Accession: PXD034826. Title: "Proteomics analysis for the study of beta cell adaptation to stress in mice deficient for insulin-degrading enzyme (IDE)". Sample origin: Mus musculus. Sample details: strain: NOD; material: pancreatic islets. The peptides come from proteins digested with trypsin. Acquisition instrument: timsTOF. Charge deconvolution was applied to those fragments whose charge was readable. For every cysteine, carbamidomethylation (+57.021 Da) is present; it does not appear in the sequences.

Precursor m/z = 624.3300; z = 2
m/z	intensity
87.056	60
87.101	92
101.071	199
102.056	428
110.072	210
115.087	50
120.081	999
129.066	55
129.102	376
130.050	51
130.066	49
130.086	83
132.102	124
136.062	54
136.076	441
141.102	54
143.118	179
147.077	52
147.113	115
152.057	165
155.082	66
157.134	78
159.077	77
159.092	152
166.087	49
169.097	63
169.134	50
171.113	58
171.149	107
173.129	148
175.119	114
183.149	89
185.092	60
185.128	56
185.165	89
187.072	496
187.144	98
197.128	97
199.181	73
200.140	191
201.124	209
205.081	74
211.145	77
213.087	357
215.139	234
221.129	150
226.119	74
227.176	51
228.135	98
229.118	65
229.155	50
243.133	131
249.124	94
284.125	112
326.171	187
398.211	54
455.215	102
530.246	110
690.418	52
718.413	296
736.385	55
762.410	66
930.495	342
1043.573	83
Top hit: KIEFSLPDLEG
Assignment confidence: toss-up, 45%
Labelled peaks: 102.056 [immonium E] | 120.081 [immonium F] | 187.072 [y2-H2O] | 205.081 [y2] | 326.171 [int(LPD)] | 455.215 [int(PDLE)] | 530.246 [y5] | 690.418 [a6] | 718.413 [b6] | 930.495 [b8] | 1043.573 [b9]